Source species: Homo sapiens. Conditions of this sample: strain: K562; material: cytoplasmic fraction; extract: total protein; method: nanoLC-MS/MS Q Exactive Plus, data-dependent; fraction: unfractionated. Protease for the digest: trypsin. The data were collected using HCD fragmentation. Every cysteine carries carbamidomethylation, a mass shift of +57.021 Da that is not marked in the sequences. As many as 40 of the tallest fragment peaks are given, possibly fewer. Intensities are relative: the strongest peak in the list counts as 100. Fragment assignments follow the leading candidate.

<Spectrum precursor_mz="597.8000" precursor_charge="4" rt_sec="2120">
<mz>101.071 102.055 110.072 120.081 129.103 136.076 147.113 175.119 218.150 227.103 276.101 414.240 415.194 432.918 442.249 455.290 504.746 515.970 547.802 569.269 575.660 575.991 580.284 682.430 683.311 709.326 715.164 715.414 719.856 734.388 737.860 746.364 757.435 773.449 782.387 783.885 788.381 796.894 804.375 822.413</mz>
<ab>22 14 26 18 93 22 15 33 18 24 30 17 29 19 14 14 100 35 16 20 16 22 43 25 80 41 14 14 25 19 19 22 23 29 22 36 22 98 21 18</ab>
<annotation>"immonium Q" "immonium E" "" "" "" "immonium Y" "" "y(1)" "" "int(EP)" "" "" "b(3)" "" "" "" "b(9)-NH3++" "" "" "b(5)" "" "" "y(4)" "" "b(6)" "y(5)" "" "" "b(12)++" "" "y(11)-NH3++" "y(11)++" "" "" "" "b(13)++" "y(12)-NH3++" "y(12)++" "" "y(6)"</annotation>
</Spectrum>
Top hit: REEPGNITQRQEQIENQYR [99%]
Theoretical neutral mass: 2387.1578 Da
Precursor mass error: +5.5 ppm
Share of listed intensity explained: 56%
Neutral mass: 2387.171 Da
Order not fixed by the main ion series: R1-E3, P4-G5, Q9-E12, N16-Y18